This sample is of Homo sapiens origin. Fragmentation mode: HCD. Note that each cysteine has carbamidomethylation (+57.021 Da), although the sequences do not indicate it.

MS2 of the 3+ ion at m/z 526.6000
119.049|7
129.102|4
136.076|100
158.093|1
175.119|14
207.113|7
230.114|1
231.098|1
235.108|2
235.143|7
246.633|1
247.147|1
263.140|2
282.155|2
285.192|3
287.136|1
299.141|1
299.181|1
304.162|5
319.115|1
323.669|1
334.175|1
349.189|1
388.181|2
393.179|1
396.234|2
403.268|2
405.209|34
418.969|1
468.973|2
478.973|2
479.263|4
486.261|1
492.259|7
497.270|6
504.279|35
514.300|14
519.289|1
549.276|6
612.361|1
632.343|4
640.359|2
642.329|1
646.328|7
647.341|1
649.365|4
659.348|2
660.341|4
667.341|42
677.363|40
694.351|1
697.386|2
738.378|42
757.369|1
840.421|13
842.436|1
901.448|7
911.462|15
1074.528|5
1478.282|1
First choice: KGVTQYYAYVTER, probability 90%
Modifications: none | Calculated mass: 1576.7886 Da | Bonds covered: 9 of 12 | Protein match: Probable ATP-dependent RNA helicase DDX6 (DDX6, P26196) | Organism: Homo sapiens | Precursor neutral mass: 1576.778 Da | Order taken from the database: K1-V3, T4-Q5
Fragment assignments:
119.049|7 "?"
129.102|4 "?"
136.076|100 "imm(Y)"
158.093|1 "y1-NH3+"
175.119|14 "y1+"
207.113|7 "YA-CO internal"
230.114|1 "TQ internal"
231.098|1 "TE internal"
235.108|2 "YA internal"
235.143|7 "YV-CO internal"
246.633|1 "?"
247.147|1 "?"
263.140|2 "YV internal"
282.155|2 "?"
285.192|3 "b3+"
287.136|1 "y2-NH3+"
299.141|1 "?"
299.181|1 "?"
304.162|5 "y2+"
319.115|1 "?"
323.669|1 "?"
334.175|1 "y5++"
349.189|1 "?"
388.181|2 "y3-NH3+"
393.179|1 "TQY internal"
396.234|2 "?"
403.268|2 "?"
405.209|34 "y3+"
418.969|1 "?"
468.973|2 "?"
478.973|2 "?"
479.263|4 "?"
486.261|1 "?"
492.259|7 "?"
497.270|6 "b5-NH3+"
504.279|35 "y4+"
514.300|14 "b5+"
519.289|1 "?"
549.276|6 "?"
612.361|1 "?"
632.343|4 "?"
640.359|2 "?"
642.329|1 "?"
646.328|7 "?"
647.341|1 "?"
649.365|4 "a6+"
659.348|2 "b6-H2O+"
660.341|4 "b6-NH3+"
667.341|42 "y5+"
677.363|40 "b6+"
694.351|1 "?"
697.386|2 "?"
738.378|42 "y6+"
757.369|1 "?"
840.421|13 "b7+"
842.436|1 "?"
901.448|7 "y7+"
911.462|15 "b8+"
1074.528|5 "b9+"
1478.282|1 "?"